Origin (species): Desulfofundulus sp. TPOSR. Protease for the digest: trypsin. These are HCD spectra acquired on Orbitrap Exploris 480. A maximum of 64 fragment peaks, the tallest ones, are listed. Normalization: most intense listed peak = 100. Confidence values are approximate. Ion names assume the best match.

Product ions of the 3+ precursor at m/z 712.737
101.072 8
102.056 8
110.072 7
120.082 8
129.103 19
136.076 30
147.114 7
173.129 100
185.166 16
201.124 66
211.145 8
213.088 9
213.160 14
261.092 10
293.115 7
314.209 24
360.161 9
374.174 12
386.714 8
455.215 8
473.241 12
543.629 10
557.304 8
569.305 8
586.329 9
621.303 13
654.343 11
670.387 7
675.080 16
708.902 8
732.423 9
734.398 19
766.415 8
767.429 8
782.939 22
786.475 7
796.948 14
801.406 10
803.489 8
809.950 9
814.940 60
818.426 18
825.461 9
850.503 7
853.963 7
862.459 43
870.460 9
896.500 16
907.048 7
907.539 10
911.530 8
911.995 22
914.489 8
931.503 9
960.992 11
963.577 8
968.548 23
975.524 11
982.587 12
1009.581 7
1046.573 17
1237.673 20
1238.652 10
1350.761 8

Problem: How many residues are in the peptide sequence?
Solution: The peptide is 20 residues long.

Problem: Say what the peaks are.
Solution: 101.072 Q immonium; 102.056 E immonium; 110.072 H immonium; 173.129 a2+; 185.166 int VI-CO; 201.124 b2+; 213.160 int VI; 261.092 int ME; 314.209 b3+; 360.161 int VME; 374.174 int MEL; 473.241 int IVME; 569.305 y6+; 732.423 y14++; 796.948 y15++; 825.461 y8+; 853.963 y16-NH3++; 862.459 y16++; 896.500 y9+; 911.995 y17++; 968.548 y18++; 1009.581 y10+; 1237.673 y12+; 1350.761 y13+

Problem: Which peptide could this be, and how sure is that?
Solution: TVIVMELINNIAKQHGGISV
ID confidence: 99%

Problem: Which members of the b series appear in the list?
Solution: b2 and b3.

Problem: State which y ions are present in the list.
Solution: y6, y8, y9, y10, y12, y13, y14, y15, y16, y17 and y18.

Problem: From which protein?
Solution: ATP synthase subunit beta (atpD, A0A6N7IV67, Desulfofundulus thermobenzoicus), residues 158 to 177 (other genes whose proteins hold it: 1).

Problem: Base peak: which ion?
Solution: The peak at m/z 173.129 belongs to a2+, i.e. the first 2 residues (TV), charge 1+, minus CO.